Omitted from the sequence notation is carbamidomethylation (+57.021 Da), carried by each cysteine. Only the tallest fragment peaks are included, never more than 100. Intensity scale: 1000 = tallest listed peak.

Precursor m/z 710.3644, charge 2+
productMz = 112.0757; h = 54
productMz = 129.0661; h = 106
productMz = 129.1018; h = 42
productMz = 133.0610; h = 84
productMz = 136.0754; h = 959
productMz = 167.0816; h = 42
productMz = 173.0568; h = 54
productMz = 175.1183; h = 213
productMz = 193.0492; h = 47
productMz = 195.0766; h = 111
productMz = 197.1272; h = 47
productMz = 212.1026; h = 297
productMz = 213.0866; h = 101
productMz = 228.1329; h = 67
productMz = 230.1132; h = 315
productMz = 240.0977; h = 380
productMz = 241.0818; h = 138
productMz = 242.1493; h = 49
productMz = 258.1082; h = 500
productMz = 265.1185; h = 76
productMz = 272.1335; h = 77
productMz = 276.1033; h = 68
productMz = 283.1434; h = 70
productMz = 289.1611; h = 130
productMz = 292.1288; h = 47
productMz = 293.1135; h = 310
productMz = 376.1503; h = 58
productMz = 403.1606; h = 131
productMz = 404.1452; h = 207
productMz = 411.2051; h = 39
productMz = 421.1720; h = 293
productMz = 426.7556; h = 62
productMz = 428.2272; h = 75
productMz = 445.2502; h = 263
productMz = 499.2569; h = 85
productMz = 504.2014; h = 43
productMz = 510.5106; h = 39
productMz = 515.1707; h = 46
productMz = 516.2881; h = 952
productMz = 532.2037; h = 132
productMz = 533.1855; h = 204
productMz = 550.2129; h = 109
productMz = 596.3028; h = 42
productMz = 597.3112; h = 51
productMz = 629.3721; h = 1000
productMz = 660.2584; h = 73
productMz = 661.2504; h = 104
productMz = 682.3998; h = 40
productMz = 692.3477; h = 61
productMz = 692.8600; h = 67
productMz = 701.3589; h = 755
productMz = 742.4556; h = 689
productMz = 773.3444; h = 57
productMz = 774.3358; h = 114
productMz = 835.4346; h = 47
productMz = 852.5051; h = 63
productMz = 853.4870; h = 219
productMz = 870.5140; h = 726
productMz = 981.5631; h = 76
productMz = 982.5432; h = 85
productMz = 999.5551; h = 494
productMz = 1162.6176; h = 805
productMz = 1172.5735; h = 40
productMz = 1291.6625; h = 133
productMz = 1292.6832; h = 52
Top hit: QEYEQLIAK(fo)NR
Certainty: 0.90
PTMs: formylation on K9; Molecular formula: C61H98N18O21; Monoisotopic mass: 1418.7154 Da; Error: -0.8 ppm; Bonds covered: 10 of 10
Identified fragments: Imm-Y at 136.0754 | y1 at 175.1183 | internal-AK(fo) at 228.1329 | a2 at 230.1132 | b2-H2O at 240.0977 | b2-NH3 at 241.0818 | internal-QL at 242.1493 | b2 at 258.1082 | internal-EY-CO at 265.1185 | y2-NH3 at 272.1335 | y2 at 289.1611 | internal-EY at 293.1135 | b3-H2O at 403.1606 | b3-NH3 at 404.1452 | b3 at 421.1720 | y3-NH3 at 428.2272 | y3 at 445.2502 | y4-NH3 at 499.2569 | y4 at 516.2881 | b4-H2O at 532.2037 | b4-NH3 at 533.1855 | b4 at 550.2129 | y5 at 629.3721 | b5-H2O at 660.2584 | b5-NH3 at 661.2504 | precursor-H2O++ at 701.3589 | y6 at 742.4556 | b6-H2O at 773.3444 | b6-NH3 at 774.3358 | y7-NH3 at 853.4870 | y7 at 870.5140 | y8 at 999.5551 | y9 at 1162.6176 | y10 at 1291.6625

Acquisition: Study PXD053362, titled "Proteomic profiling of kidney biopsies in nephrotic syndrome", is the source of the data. This one is from Homo sapiens. Conditions of this sample: material: laser-microdissected kidney biopsy tissue (FFPE); clinical group: idiopathic nephrotic syndrome. The peptides result from digestion with trypsin. Fragmentation by HCD; spectra measured on Orbitrap Exploris 480.